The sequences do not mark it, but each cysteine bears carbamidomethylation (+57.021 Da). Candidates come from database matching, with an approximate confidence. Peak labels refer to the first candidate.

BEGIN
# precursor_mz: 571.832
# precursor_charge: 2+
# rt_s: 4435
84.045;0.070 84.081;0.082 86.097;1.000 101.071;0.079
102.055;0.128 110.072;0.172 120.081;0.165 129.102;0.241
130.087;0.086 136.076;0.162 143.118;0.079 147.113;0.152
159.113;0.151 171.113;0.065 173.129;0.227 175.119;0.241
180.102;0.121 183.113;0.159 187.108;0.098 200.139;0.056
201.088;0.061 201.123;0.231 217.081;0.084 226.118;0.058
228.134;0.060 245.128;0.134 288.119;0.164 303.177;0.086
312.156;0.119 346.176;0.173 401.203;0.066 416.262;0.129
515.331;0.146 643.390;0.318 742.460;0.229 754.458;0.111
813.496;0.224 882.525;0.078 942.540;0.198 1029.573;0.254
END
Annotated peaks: y1 +R 175.119, y2 +Q 303.177, y3 +L 416.262, y4 +V 515.331, y5 +Q 643.390, y6 +V 742.460, y7 +A 813.496, y8 +E 942.540, y9 +S 1029.573, b2 +IS 201.123, b4 +EA 401.203, b2-H2O 183.113, b3-H2O 312.156, a2 173.129, internal AV-CO 143.118, internal AV 171.113, internal VQ-CO 200.139, internal EA 201.088, internal SE 217.081, internal VQ 228.134, internal SEA 288.119, imm(E-H2O) 84.045, imm(L/I) 86.097, imm(Q) 101.071, imm(E) 102.055
What it could be:
#1 ISEAVQVLQR, probability 99%
Formula: C49H87N15O16
Cleavages seen: 9 of 9
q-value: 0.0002
Protein: Major facilitator superfamily (MFS) profile domain-containing protein (CELE_Y51A2D.18, Q9XXQ4)
Protein's organism: Caenorhabditis elegans

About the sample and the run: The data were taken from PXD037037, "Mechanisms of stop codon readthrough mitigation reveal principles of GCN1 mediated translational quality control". Organisms in this study: Caenorhabditis elegans and Homo sapiens. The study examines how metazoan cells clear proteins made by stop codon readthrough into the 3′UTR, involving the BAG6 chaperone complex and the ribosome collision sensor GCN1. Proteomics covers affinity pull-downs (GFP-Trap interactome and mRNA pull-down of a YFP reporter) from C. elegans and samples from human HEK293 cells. The protein sample was treated with trypsin for digestion. The spectra come from Q Exactive HF, and fragmentation was by HCD.